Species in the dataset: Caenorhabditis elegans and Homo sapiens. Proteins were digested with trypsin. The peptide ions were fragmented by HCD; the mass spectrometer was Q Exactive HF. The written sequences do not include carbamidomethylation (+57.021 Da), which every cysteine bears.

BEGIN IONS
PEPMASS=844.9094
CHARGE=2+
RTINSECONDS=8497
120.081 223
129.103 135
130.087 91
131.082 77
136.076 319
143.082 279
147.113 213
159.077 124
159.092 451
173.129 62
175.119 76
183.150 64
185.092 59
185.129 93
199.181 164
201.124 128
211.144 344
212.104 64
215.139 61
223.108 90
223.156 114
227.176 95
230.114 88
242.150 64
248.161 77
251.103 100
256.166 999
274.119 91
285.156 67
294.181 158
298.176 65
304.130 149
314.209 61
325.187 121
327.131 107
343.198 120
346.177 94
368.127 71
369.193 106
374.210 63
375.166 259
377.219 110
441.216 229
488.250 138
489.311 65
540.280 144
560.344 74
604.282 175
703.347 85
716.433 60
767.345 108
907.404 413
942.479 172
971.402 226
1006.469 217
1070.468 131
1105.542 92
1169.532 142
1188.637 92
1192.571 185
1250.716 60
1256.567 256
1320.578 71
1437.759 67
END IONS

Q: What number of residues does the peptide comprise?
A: Length: 14 residues.

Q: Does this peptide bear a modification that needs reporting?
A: Yes, oxidation on M9 and oxidation on M12.

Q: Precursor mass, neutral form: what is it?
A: Mass (neutral) 1687.804 Da, computed as (m/z − 1.00728) × 2.

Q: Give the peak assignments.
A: 147.113 [y1] | 294.181 [y2] | 441.216 [y3] | 604.282 [y4] | 767.345 [y5] | 971.402 [y7] | 1070.468 [y8] | 1320.578 [y10] | 143.082 [b2] | 256.166 [b3] | 129.103 [y1-H2O] | 130.087 [y1-NH3] | 377.219 [y3-CH4SO] | 540.280 [y4-CH4SO] | 703.347 [y5-CH4SO] | 907.404 [y7-CH4SO] | 1006.469 [y8-CH4SO] | 1169.532 [y9-CH4SO] | 1256.567 [y10-CH4SO] | 304.130 [int(VGM[Oxidation])] | 314.209 [int(LLS)] | 368.127 [int(GM[Oxidation]Y)] | 120.081 [immonium F] | 136.076 [immonium Y]

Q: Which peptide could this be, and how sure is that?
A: AALLSYVGM[Oxidation]YYM[Oxidation]FK
ID confidence: high, 99%